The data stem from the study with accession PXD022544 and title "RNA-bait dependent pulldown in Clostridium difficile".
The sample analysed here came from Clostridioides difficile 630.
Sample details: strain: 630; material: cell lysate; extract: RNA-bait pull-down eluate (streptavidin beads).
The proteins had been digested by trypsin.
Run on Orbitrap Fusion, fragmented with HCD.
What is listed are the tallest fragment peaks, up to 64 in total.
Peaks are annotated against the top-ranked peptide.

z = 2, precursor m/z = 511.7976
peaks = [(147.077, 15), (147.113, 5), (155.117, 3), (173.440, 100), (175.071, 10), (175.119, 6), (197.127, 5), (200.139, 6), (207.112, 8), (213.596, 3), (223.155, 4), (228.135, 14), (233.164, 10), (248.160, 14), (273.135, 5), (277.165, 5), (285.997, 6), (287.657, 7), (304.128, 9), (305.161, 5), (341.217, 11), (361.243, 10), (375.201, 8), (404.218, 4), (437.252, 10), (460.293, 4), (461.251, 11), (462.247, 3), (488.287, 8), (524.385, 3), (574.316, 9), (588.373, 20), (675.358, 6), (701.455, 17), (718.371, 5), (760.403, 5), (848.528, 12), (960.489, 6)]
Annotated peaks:
a2 147.077
y1 147.113
b2 175.071
y2 248.160
b3-H2O 304.128
LNI internal 341.217
y3 361.243
FLN internal 375.201
FLNI internal 488.287
y5 588.373
y6 701.455
y7 848.528
Putative IDs:
#1 SSFLNIITK [0.99]
Modifications: none | Theoretical neutral mass: 1021.5808 Da | Explained intensity: 35% | Cleavages seen: 6 of 8 | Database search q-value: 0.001 | Protein match: ABC-type transport system, ATP-binding protein (CD630_07850, Q189Y0) | Taxon: Clostridioides difficile | Measured neutral mass: 1021.581 Da | Residues the ladder does not order: N5-I6